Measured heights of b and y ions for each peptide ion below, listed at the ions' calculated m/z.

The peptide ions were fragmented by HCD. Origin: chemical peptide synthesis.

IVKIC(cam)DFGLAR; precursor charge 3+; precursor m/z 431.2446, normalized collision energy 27
175.119=7.0 (y(1))
213.160=11.0 (b(2))
246.156=14.0 (y(2))
282.169=2.0 (y(5)++)
341.255=6.0 (b(3))
359.240=11.0 (y(3))
365.202=5.0 (b(6)++)
416.262=67.0 (y(4))
454.339=3.0 (b(4))
476.239=3.0 (y(8)++)
540.287=100.0 (y(9)++)
563.330=26.0 (y(5))
589.821=87.0 (y(10)++)
678.357=13.0 (y(6))
729.396=14.0 (b(6))
838.388=38.0 (y(7))
933.486=3.0 (b(8))
951.472=44.0 (y(8))

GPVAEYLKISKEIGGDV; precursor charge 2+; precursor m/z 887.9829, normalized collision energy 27
118.086=3.0 (y(1))
155.081=26.0 (b(2))
233.113=7.0 (y(2))
254.150=29.0 (b(3))
325.187=20.0 (b(4))
347.156=11.0 (y(4))
454.230=23.0 (b(5))
460.240=23.0 (y(5))
589.283=17.0 (y(6))
617.293=26.0 (b(6))
658.366=32.0 (b(12)++)
661.372=3.0 (y(12)++)
714.909=53.0 (b(13)++)
717.378=17.0 (y(7))
725.893=7.0 (y(13)++)
730.377=39.0 (b(7))
743.419=19.0 (b(14)++)
761.412=35.0 (y(14)++)
771.930=8.0 (b(15)++)
804.410=43.0 (y(8))
810.946=4.0 (y(15)++)
829.443=100.0 (b(16)++)
858.472=15.0 (b(8))
859.472=18.0 (y(16)++)
917.494=44.0 (y(9))
971.556=35.0 (b(9))
1045.589=43.0 (y(10))
1058.588=19.0 (b(10))
1158.673=26.0 (y(11))
1186.683=11.0 (b(11))
1315.726=16.0 (b(12))
1321.736=28.0 (y(12))
1428.810=10.0 (b(13))
1450.779=12.0 (y(13))
1521.816=10.0 (y(14))
1620.884=4.0 (y(15))

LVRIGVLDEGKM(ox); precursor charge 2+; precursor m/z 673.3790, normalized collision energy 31
166.053=93.3 (y(1))
213.160=6.7 (b(2))
294.148=26.7 (y(2))
351.170=40.0 (y(3))
369.261=20.0 (b(3))
480.212=40.0 (y(4))
482.345=13.3 (b(4))
539.366=6.7 (b(5))
590.856=26.7 (b(11)++)
595.239=13.3 (y(5))
638.435=33.3 (b(6))
708.323=13.3 (y(6))
751.519=40.0 (b(7))
866.546=100.0 (b(8))
995.588=73.3 (b(9))
1052.610=80.0 (b(10))
1180.705=40.0 (b(11))

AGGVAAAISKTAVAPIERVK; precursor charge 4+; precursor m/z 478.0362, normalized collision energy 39
129.066=43.0 (b(2))
147.113=15.0 (y(1))
186.087=29.0 (b(3))
246.181=3.0 (y(2))
285.156=18.0 (b(4))
322.708=2.0 (y(5)++)
328.206=11.0 (y(9)+++)
356.193=9.0 (b(5))
371.235=78.0 (y(6)++)
402.282=17.0 (y(3))
406.753=11.0 (y(7)++)
427.230=9.0 (b(6))
456.287=2.0 (y(8)++)
471.293=9.0 (y(13)+++)
498.267=3.0 (b(7))
531.325=39.0 (y(4))
542.330=6.0 (y(10)++)
606.377=4.0 (y(11)++)
611.351=1.0 (b(8))
613.367=14.0 (y(19)+++)
644.409=35.0 (y(5))
649.893=8.0 (y(12)++)
706.435=5.0 (y(13)++)
741.462=100.0 (y(6))
741.954=5.0 (y(14)++)
777.472=3.0 (y(15)++)
812.499=38.0 (y(7))
812.991=4.0 (y(16)++)
911.567=16.0 (y(8))
927.526=4.0 (b(11))
982.604=17.0 (y(9))
998.563=1.0 (b(12))
1083.652=24.0 (y(10))
1211.747=3.0 (y(11))
1298.779=6.0 (y(12))

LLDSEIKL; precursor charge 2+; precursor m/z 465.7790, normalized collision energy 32
132.102=29.0 (y(1))
227.175=30.0 (b(2))
260.197=100.0 (y(2))
342.202=10.0 (b(3))
373.281=32.0 (y(3))
502.324=6.0 (y(4))
558.277=9.0 (b(5))
589.356=26.0 (y(5))
704.383=95.0 (y(6))
799.456=9.0 (b(7))
817.467=45.0 (y(7))

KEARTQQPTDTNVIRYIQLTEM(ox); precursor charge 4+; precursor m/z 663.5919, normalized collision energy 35
166.053=100.0 (y(1))
258.145=2.0 (b(2))
295.096=11.0 (y(2))
357.698=3.0 (b(6)++)
396.144=7.0 (y(3))
421.728=10.0 (b(7)++)
470.254=2.0 (b(8)++)
509.228=1.0 (y(4))
520.778=4.0 (b(9)++)
578.291=12.0 (b(10)++)
580.311=7.0 (b(15)+++)
628.815=4.0 (b(11)++)
634.666=13.0 (b(16)+++)
672.360=10.0 (b(17)+++)
685.837=9.0 (b(12)++)
714.389=5.0 (b(6))
715.047=15.0 (b(18)+++)
735.371=5.0 (b(13)++)
842.448=10.0 (b(7))
869.963=3.0 (b(15)++)
951.495=5.0 (b(16)++)
1008.037=15.0 (b(17)++)
1072.066=18.0 (b(18)++)
1128.608=4.0 (b(19)++)
1155.575=2.0 (b(10))

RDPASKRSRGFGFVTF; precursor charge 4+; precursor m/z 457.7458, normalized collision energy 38
166.086=100.0 (y(1))
267.134=18.0 (y(2))
272.135=57.0 (b(2))
369.188=1.0 (b(3))
371.207=2.0 (b(10)+++)
406.230=2.0 (b(7)++)
439.237=28.0 (b(12)+++)
440.225=3.0 (b(4))
488.260=54.0 (b(13)+++)
521.283=19.0 (b(14)+++)
527.257=2.0 (b(5))
527.797=1.0 (b(9)++)
554.966=3.0 (b(15)+++)
629.842=1.0 (b(11)++)
651.359=1.0 (y(11)++)
655.352=1.0 (b(6))
658.353=8.0 (b(12)++)
731.887=13.0 (b(13)++)
781.421=2.0 (b(14)++)